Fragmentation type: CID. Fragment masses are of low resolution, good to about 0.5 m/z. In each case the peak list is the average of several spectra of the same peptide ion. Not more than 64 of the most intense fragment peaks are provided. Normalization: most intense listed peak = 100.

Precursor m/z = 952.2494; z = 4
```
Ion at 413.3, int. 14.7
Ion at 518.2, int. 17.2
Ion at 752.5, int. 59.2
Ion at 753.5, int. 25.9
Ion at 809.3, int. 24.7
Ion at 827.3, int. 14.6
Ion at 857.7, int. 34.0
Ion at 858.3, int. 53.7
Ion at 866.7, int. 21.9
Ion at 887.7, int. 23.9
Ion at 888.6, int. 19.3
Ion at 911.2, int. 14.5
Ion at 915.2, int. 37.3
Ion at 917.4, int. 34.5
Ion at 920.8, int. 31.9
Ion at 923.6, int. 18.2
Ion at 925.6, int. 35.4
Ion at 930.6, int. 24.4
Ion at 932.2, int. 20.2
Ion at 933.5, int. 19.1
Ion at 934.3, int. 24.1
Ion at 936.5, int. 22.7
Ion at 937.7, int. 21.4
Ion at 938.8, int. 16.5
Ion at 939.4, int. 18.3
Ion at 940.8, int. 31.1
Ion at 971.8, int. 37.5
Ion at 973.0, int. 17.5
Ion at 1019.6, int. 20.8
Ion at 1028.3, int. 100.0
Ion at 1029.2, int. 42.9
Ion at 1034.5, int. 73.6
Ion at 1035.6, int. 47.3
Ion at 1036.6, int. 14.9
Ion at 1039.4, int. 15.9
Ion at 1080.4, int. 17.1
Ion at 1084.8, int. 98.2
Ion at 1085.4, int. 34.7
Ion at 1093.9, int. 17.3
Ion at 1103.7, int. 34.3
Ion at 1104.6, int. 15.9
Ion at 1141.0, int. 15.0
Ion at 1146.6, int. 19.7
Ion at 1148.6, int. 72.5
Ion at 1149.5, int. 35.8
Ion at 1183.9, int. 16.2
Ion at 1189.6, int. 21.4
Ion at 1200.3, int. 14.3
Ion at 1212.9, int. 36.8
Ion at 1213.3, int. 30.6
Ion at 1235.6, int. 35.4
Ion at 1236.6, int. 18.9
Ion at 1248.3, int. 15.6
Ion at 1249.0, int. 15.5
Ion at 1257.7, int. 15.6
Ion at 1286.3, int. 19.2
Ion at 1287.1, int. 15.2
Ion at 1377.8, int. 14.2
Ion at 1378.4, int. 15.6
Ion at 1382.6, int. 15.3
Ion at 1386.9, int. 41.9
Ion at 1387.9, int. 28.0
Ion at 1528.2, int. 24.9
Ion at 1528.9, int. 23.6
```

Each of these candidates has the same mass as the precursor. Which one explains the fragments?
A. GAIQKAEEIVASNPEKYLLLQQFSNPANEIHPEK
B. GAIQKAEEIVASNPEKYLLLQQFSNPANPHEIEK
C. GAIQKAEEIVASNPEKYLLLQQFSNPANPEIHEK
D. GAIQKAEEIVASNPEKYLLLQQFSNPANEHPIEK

Which one? C, GAIQKAEEIVASNPEKYLLLQQFSNPANPEIHEK.

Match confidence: 99%
Peaks accounted for: y3 413.3 | y6 752.5 | y6 isotope 753.5 | b8 827.3 | y7 866.7 | b17^2 915.2 | b9-NH3 or y24^3 923.6 | b18^2 971.8 | b19^2 1028.3 | y9 1034.5 | y9 isotope 1035.6 | b20^2 1084.8 | y29^3 1103.7 | y30^3 1146.6 | y10 1148.6 | y10 isotope 1149.5 | b22^2 1212.9 | y11 1235.6 | y11 isotope 1236.6 | y21^2 1248.3 | b23^2 1286.3 | b25-H2O^2 1377.8 | y12 1382.6 | b25^2 1386.9 | b28^2 1528.2